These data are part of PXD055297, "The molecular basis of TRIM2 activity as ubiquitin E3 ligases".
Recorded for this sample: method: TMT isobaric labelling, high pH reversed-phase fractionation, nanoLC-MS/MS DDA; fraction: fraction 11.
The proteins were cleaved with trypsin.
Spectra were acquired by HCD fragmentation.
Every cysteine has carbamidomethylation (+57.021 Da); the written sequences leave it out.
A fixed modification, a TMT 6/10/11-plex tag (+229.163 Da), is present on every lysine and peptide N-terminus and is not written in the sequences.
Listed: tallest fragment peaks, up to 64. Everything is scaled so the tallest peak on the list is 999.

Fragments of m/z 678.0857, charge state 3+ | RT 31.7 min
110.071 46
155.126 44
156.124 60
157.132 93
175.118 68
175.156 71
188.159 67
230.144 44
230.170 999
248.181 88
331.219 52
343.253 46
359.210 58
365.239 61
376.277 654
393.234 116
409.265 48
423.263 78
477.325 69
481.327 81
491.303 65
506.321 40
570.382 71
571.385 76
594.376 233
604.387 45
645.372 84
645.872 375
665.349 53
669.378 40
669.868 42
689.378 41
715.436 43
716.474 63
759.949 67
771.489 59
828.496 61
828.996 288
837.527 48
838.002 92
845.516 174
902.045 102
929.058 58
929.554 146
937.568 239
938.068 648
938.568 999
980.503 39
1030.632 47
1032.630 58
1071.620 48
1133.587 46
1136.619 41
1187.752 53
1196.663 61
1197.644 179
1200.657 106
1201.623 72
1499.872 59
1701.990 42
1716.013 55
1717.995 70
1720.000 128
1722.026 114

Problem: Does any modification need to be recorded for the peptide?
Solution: Modifications to report: none.

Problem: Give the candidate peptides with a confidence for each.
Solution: EKEPEKLDK (99%)

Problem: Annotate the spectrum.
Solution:
- y1, 376.28
- y2, 491.30
- y3, 604.39
- y4++, 481.33
- y6, 1187.75
- y6++, 594.38
- y8++, 837.53
- b1, 359.21
- b2, 716.47
- b3, 845.52
- b3++, 423.26
- b5, 1071.62
- b7++, 771.49
- b8++, 829.00
- b3-NH3, 828.50
- a1, 331.22
- whole tag, 230.17

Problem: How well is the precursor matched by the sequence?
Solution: Calculated m/z 678.0869 implies an error of -1.7 ppm.

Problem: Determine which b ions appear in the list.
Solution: b1, b2, b3, b5, b7 and b8.